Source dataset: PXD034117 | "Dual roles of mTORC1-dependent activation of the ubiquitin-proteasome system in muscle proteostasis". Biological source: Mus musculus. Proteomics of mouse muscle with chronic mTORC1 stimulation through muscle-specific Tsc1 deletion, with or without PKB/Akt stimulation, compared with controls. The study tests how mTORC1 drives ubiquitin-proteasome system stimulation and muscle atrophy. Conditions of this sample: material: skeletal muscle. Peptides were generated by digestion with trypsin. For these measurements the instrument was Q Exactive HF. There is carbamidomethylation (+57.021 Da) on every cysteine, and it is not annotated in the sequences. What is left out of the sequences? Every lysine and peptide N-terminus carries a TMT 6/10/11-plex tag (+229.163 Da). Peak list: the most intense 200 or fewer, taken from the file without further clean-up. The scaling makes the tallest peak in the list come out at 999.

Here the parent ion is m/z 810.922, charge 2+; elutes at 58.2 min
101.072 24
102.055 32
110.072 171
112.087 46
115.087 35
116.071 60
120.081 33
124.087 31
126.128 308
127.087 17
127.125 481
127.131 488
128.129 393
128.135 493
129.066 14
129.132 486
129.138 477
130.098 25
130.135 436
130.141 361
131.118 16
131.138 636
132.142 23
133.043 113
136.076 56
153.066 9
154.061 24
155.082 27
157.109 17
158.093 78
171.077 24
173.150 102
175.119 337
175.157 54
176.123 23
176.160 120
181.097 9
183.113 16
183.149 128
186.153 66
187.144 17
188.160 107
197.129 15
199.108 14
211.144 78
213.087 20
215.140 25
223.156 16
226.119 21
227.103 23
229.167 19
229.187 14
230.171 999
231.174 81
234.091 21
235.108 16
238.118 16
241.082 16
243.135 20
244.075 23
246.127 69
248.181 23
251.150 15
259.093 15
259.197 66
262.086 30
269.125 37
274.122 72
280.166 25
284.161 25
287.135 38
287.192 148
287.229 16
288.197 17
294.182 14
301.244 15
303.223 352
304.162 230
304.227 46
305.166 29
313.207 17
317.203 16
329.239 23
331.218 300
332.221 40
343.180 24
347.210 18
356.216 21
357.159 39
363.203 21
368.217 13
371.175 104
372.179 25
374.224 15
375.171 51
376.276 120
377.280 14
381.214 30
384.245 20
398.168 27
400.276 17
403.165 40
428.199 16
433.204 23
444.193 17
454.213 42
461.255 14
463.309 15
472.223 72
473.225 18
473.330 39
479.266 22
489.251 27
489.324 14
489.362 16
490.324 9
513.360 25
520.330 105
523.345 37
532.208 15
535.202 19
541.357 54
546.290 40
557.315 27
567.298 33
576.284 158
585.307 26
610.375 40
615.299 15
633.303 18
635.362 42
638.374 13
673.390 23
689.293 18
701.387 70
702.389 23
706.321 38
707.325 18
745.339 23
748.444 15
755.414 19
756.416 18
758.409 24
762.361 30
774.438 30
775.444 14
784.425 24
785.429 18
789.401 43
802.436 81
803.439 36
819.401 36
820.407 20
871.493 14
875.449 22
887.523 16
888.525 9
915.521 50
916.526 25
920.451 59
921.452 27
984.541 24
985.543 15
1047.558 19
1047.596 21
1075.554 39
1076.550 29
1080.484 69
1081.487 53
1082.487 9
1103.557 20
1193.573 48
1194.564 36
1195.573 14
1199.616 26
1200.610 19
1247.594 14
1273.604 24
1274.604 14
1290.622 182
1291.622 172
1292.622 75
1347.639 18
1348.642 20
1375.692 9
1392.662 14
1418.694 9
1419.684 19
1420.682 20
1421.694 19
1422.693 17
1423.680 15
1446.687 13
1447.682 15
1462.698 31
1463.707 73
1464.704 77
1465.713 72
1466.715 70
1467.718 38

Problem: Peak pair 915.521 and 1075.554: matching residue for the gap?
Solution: The gap comes to 160.033. The residue that fits is cysteine (C) with carbamidomethylation, residue mass 160.031.

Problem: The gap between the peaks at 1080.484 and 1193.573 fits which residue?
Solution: The spacing comes out at 113.089. That corresponds to leucine or isoleucine (L/I), residue mass 113.084.

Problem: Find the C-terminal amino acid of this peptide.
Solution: The residue is arginine (R).

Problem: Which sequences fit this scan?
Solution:
1) TPLCTLCLEER - 99%

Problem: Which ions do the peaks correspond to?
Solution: imm(E) at 102.06; imm(R-NH3) at 112.09; reporter at 126.13; reporter at 127.13; reporter at 127.13; reporter at 128.13; reporter at 128.14; reporter at 129.13; reporter at 129.14; reporter at 130.14; reporter at 130.14; reporter at 131.14; reporter 13C at 132.14; imm(C(cam)) at 133.04; y1-H2O at 157.11; y1-NH3 at 158.09; y1 at 175.12; y1 13C at 176.12; tag ion at 230.17; tag ion 13C at 231.17; y2-NH3 at 287.14; a1 at 303.22; y2 at 304.16; a1 13C at 304.23; y2 13C at 305.17; b1 at 331.22; b1 13C at 332.22; LCT-H2O internal at 357.16; PLC internal at 371.18; LEE internal at 372.18; LCT internal at 375.17; a2 at 400.28; CLE internal at 403.17; y3 at 433.20; PLCT internal at 472.22; PLCT internal 13C at 473.23; a3 at 513.36; b3-H2O at 523.35; CLEE internal at 532.21; CTLC internal at 535.20; b3 at 541.36; y4 at 546.29; PLCTL internal at 585.31; a4 at 673.39; y5-NH3 at 689.29; b4 at 701.39; b4 13C at 702.39; y5 at 706.32; y5 13C at 707.33; PLCTLC internal at 745.34; a5 at 774.44; a5 13C at 775.44; b5-H2O at 784.43; b5-H2O 13C at 785.43; b5 at 802.44; b5 13C at 803.44; y6 at 819.40; y6 13C at 820.41; a6 at 887.52; a6 13C at 888.53; b6 at 915.52; b6 13C at 916.53; y7 at 920.45; y7 13C at 921.45; a7 at 1047.56; b7 at 1075.55; b7 13C at 1076.55; y8 at 1080.48; y8 13C at 1081.49; y8 13C2 at 1082.49; y9 at 1193.57; y10-NH3 at 1273.60; y10-NH3 13C at 1274.60; y10 at 1290.62; y10 13C at 1291.62; y10 13C2 at 1292.62